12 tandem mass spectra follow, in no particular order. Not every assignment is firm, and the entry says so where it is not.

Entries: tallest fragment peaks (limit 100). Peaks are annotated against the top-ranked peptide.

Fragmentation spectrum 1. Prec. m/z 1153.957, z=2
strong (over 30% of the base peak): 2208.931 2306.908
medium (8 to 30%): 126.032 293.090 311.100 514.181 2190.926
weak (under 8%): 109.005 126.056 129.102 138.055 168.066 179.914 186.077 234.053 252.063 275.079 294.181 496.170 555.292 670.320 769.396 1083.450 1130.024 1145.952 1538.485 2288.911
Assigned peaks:
294.181  y2 +FK
555.292  y4 +FN
670.320  y5 +D
769.396  y6 +V
129.102  y1-H2O
2306.908  parent
ID: KDSGASGSGGYDS(+79.97)SSDVDFNFK
Conf.: 10%
Next best: KDSGASGSGGYDSSS(+79.97)DVDFNFK (10%); KDSGASGSGGYDSS(+79.97)SDVDFNFK (10%); KDS(+79.97)GASGSGGYDSSSDVDFNFK (5%)

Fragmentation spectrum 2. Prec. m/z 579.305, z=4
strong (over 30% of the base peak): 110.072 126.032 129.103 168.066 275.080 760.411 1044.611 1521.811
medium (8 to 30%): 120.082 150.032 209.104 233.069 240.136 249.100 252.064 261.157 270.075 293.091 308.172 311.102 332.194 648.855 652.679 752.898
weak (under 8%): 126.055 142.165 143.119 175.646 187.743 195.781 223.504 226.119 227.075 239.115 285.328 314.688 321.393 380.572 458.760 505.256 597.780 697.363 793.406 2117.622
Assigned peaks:
261.157  y3 +GGK
332.194  y4 +A
760.411  y8
458.760  y9²⁺ +R
1044.611  y10 +K
648.855  y12²⁺ +HD
1521.811  y14 +PQ
308.172  b3 +VAH
793.406  b7
129.103  y1-H2O
752.898  y14-NH3²⁺
143.119  a2
110.072  immonium H
ID: VAHEKPMPQHDKRPPPHAGGK
Conf.: 90%
Cleavages seen: 8 of 20
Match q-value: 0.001

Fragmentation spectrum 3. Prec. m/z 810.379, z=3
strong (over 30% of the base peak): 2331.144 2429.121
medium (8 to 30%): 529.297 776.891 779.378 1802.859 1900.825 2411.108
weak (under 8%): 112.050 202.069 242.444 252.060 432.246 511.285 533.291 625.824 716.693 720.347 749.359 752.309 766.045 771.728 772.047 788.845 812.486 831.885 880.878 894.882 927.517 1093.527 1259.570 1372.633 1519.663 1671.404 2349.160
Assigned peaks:
432.246  y4
529.297  y5 +P
812.486  y8 +GLL
927.517  y9 +D
776.891  y15²⁺
1900.825  b18
511.285  y5-H2O
779.378  b8-H3PO4
1519.663  b15-H3PO4
788.845  b16-H3PO4²⁺
1802.859  b18-H3PO4
2429.121  parent
ID: S(+79.97)PSGRPQSPGGYNHDGLLPPSTK
Conf.: 45%
Next best: SPSGRPQS(+79.97)PGGYNHDGLLPPSTK (35%); SPS(+79.97)GRPQSPGGYNHDGLLPPSTK (5%)
Organism: Exaiptasia diaphana

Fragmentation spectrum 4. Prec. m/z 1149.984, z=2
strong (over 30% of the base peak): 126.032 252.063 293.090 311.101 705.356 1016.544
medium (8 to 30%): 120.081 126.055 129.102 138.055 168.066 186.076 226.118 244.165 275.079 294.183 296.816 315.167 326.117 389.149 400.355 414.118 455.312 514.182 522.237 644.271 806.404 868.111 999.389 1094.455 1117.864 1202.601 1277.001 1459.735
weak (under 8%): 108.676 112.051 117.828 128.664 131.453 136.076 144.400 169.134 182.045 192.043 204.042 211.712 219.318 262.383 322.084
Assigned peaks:
244.165  y2 +PK
705.356  y7
806.404  y8 +T
1016.544  y10 +PL
1202.601  y12 +GE
1459.735  y15 +GSL
129.102  y1-H2O
389.149  b4-H3PO4
999.389  b10-H3PO4
315.167  internal-GSLG
136.076  immonium Y
ID: S(+79.97)MSTSS(+79.97)VGSLGEPLTPGGSYPK
Conf.: 35%
Next best: S(+79.97)MSTS(+79.97)SVGSLGEPLTPGGSYPK (25%); SMS(+79.97)TSS(+79.97)VGSLGEPLTPGGSYPK (5%); SMSTS(+79.97)S(+79.97)VGSLGEPLTPGGSYPK (5%)

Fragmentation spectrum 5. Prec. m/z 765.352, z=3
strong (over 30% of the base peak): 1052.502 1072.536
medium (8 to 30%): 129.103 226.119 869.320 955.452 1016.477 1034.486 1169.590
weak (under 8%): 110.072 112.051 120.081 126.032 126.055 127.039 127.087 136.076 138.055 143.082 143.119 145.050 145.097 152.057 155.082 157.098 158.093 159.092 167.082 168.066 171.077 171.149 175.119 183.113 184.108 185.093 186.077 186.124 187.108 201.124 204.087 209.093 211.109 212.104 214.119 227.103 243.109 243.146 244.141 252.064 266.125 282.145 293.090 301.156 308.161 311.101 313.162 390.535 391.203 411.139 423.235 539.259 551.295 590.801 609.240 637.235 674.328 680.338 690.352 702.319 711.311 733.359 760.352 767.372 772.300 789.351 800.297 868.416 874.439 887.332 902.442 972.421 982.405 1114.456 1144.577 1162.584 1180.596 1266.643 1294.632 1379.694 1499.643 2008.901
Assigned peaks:
175.119  y1 +R
423.235  y3 +TF
551.295  y4 +Q
680.338  y5 +E
767.372  y6 +S
868.416  y7 +T
955.452  y8 +S
1052.502  y9 +P
1180.596  y10 +K
590.801  y10²⁺
1294.632  y11 +N
244.141  b2 +SR
411.139  b3 +S(+79.97)
637.235  b5 +PE
800.297  b6 +Y
887.332  b7 +S
1114.456  b9 +LN
158.093  y1-NH3
1034.486  y9-H2O
1162.584  y10-H2O
313.162  b3-H3PO4
539.259  b5-H3PO4
702.319  b6-H3PO4
789.351  b7-H3PO4
869.320  b7-H2O
902.442  b8-H3PO4
982.405  b8-H2O
1016.477  b9-H3PO4
1144.577  b10-H3PO4
609.240  a5
772.300  a6
157.098  internal-PS-CO
167.082  internal-PS-H2O
183.113  internal-SL-H2O
185.093  internal-PS
201.124  internal-SL
209.093  internal-PE-H2O
227.103  internal-PE
243.146  internal-NK
120.081  immonium F
136.076  immonium Y
ID: SRS(+79.97)PEYSLNKPSTSEQTFR
Conf.: 98%
Cleavages seen: 15 of 18
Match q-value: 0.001
Organism: Exaiptasia diaphana

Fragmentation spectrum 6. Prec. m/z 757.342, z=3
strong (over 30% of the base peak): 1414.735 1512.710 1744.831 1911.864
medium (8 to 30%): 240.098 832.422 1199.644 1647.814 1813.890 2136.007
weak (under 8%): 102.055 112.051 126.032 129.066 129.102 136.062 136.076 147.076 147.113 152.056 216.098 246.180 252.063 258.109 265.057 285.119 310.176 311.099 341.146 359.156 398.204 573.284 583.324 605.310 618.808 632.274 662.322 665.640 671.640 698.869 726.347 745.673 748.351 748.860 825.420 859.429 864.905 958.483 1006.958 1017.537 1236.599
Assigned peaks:
147.113  y1 +K
310.176  y2 +Y
1236.599  y10
618.808  y10²⁺
662.322  y11²⁺ +S
726.347  y12²⁺ +Q
1647.814  y14 +PV
1911.864  y16 +PS(+79.97)
1006.958  y17²⁺ +T
671.640  y17³⁺
258.109  b2 +EQ
359.156  b3 +T
129.102  y1-H2O
147.076  y2-NH3²⁺
958.483  y8-H2O
1813.890  y16-H3PO4
240.098  b2-H2O
341.146  b3-H2O
102.055  a1
136.076  immonium Y
ID: EQTPS(+79.97)PVQSPYHNQSSLYK
Conf.: 85%
Cleavages seen: 8 of 18
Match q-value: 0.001
Organism: Exaiptasia diaphana

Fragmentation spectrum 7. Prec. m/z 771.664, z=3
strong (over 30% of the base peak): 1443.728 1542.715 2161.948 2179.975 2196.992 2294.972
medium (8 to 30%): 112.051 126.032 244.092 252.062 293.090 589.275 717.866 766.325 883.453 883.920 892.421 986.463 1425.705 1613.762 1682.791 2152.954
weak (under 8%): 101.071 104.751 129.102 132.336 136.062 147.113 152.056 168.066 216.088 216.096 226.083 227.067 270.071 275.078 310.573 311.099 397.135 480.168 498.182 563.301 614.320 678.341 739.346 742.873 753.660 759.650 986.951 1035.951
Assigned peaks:
147.113  y1 +K
883.453  y8
563.301  y10²⁺ +NK
678.341  y12²⁺ +ET
742.873  y13²⁺ +E
1613.762  y14 +E
244.092  b2 +QD
129.102  y1-H2O
1682.791  y15-H3PO4
892.421  y16-H3PO4²⁺
986.463  y18-H3PO4²⁺
226.083  b2-H2O
227.067  b2-NH3
101.071  a1
216.096  a2
ID: QDSTTS(+79.97)EEETNKSNYTATVK
Conf.: 60%
Next best: QDSTT(+79.97)SEEETNKSNYTATVK (25%)

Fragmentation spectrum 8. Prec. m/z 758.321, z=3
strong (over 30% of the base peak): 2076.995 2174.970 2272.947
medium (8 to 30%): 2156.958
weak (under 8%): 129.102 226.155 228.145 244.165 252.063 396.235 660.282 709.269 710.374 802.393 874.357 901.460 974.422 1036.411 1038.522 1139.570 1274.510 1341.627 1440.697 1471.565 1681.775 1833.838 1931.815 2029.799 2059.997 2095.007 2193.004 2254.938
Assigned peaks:
244.165  y2 +PK
802.393  y7
901.460  y8 +V
1038.522  y9 +H
1139.570  y10 +T
1341.627  y12 +SD
1440.697  y13 +V
228.145  b2 +RA
1471.565  b13
2029.799  b18
129.102  y1-H2O
226.155  y2-H2O
1681.775  y16-H3PO4
974.422  y18-H3PO4²⁺
396.235  b4-H3PO4
1036.411  b10-H3PO4
1274.510  b12-H3PO4
1931.815  b18-H3PO4
2272.947  parent
ID: RAS(+79.97)VGS(+79.97)DVSDTHVDEEGKPK
Conf.: 90%
Cleavages seen: 8 of 19
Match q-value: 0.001
Organism: Exaiptasia diaphana

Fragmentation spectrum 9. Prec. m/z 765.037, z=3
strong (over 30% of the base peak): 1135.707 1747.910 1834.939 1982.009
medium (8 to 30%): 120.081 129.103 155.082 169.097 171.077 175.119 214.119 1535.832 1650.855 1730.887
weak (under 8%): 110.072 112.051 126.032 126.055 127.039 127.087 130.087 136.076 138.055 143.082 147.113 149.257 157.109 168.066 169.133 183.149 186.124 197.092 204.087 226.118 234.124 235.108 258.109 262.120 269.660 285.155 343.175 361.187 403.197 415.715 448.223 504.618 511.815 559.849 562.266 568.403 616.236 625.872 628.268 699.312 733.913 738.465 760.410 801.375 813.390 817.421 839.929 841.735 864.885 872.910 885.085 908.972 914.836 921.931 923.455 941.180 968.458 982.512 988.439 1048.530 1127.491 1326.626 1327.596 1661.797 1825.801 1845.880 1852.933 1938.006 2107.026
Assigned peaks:
175.119  y1 +R
738.465  y6
511.815  y8²⁺ +RQ
1135.707  y9 +I
625.872  y10²⁺ +D
733.913  y12²⁺ +SE
1845.880  y15 +PDS(+79.97)
923.455  y15²⁺
214.119  b2 +VN
361.187  b3 +F
448.223  b4 +S
157.109  y1-H2O
559.849  y9-NH3²⁺
1535.832  y13-H3PO4
1650.855  y14-H3PO4
1747.910  y15-H3PO4
1834.939  y16-H3PO4
1982.009  y17-H3PO4
1048.530  y18-H3PO4²⁺
197.092  b2-NH3
343.175  b3-H2O
186.124  a2
226.118  internal-QP
234.124  internal-NF-CO
235.108  internal-FS
262.120  internal-NF
120.081  immonium F
ID: VNFSPDS(+79.97)SEDIRQPQKPLR
Conf.: 95%
Cleavages seen: 9 of 18
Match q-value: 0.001

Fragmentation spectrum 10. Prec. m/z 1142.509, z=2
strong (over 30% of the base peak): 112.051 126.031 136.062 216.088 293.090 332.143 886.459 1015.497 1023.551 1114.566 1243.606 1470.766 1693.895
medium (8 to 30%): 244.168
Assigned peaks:
244.168  y2 +PK
886.459  y8
1015.497  y9 +E
1114.566  y10 +V
1243.606  y11 +E
ID: S(+79.97)SSITEENIEVEIEVDDAPK
Conf.: 45%
Next best: SSS(+79.97)ITEENIEVEIEVDDAPK (15%); SSSIT(+79.97)EENIEVEIEVDDAPK (15%); SS(+79.97)SITEENIEVEIEVDDAPK (15%)

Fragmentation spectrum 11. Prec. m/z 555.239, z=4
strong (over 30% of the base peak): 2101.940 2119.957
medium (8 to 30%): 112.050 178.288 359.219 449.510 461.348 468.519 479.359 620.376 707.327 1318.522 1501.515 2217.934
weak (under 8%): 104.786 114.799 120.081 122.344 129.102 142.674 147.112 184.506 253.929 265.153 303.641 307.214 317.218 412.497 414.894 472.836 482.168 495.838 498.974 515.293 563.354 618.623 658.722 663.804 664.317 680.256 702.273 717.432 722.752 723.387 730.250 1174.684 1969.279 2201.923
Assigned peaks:
147.112  y1 +K
317.218  y3 +GI
563.354  y5 +FV
620.376  y6 +G
717.432  y7 +P
359.219  y7²⁺
658.722  b12²⁺
722.752  b13²⁺ +Q
482.168  b13³⁺
1501.515  b14 +G
129.102  y1-H2O
702.273  b14-H3PO4²⁺
2217.934  parent
120.081  immonium F
ID: S(+79.97)HRNSTSGQS(+79.97)GGQGPGFVGIK
Conf.: 15%
Next best: SHRNS(+79.97)TSGQS(+79.97)GGQGPGFVGIK (15%); S(+79.97)HRNSTS(+79.97)GQSGGQGPGFVGIK (10%); S(+79.97)HRNS(+79.97)TSGQSGGQGPGFVGIK (10%)

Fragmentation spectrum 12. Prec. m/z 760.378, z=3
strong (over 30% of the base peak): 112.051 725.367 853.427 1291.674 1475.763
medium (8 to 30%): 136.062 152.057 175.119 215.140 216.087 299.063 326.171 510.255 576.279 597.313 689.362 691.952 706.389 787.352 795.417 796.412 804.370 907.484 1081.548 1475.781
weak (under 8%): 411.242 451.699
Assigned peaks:
175.119  y1 +R
411.242  y3 +VH
597.313  y5 +GE
725.367  y7 +GA
796.412  y8 +A
853.427  y9 +G
1081.548  y11 +DI
1291.674  y13 +PL
1475.763  y15 +PS
907.484  y18²⁺ +PQL
804.370  b7
326.171  y6-NH3²⁺
706.389  b7-H3PO4
787.352  b7-NH3
510.255  internal-PSPLD
ID: QLGS(+79.97)PQLPSPLDIGAGAGEVHR
Conf.: 90%
Cleavages seen: 10 of 21
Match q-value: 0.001
Organism: Exaiptasia diaphana

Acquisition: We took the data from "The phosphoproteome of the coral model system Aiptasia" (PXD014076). Sample from Exaiptasia diaphana. Phosphoproteomics of the sea anemone Aiptasia comparing aposymbiotic (symbiont-free) and symbiotic anemones. Protease used: trypsin. The peak lists were processed by MaxQuant, which moves fragments of known charge to their 1+ m/z.